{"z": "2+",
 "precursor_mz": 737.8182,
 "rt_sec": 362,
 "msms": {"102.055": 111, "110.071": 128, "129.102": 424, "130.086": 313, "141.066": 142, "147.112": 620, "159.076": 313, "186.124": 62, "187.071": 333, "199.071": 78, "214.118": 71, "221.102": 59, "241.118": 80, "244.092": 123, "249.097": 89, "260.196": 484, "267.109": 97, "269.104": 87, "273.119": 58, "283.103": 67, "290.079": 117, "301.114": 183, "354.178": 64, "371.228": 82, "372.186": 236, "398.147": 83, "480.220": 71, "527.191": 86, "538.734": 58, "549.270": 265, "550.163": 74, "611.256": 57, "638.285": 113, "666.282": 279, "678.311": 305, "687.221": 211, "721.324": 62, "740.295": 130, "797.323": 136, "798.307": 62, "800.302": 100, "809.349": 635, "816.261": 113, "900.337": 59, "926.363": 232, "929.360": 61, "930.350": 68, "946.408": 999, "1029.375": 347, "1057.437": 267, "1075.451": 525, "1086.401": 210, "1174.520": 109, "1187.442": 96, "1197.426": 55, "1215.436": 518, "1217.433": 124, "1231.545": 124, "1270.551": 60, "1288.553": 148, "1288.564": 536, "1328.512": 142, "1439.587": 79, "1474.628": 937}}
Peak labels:
- 147.112: y1
- 260.196: y2
- 549.270: y4
- 678.311: y5
- 809.349: y6
- 946.408: y7
- 1075.451: y8
- 1174.520: y9
- 1231.545: y10
- 1288.564: y11
- 187.071: b2
- 244.092: b3
- 301.114: b4
- 666.282: b7
- 797.323: b8
- 926.363: b9
- 1086.401: b10
- 1215.436: b11
- 1328.512: b12
- 129.102: y1-H2O
- 130.086: y1-NH3
- 371.228: y3-H2O
- 1057.437: y8-H2O
- 1270.551: y11-H2O
- 283.103: b4-H2O
- 1197.426: b11-H2O
- 159.076: a2
- 273.119: a4
- 638.285: a7
- 1187.442: a11
- 1474.628: precursor
- 214.118: GGV internal
- 249.097: EH-H2O internal
- 267.109: EH internal
- 269.104: HM internal
- 290.079: EC[Carbamidomethyl] internal
- 398.147: EHM internal
- 527.191: EHME internal
- 550.163: MEC[Carbamidomethyl]E internal
- 102.055: imm E
- 110.071: imm H
Best match: GEGGVEHMEC[Carbamidomethyl]EIK
ID confidence: 99%
Not ruled out: none
Chemical formula: C59H95N17O23S2
Monoisotopic mass: 1473.6228 Da
Precursor error: -0.7 ppm
Bonds covered: 11 of 12
Neutral mass: 1473.622 Da
Residues the ladder does not order: G1-E2

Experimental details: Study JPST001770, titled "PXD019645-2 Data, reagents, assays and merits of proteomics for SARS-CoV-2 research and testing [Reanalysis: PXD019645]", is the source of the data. Protease for the digest: trypsin. The spectra were recorded on Orbitrap Fusion Lumos.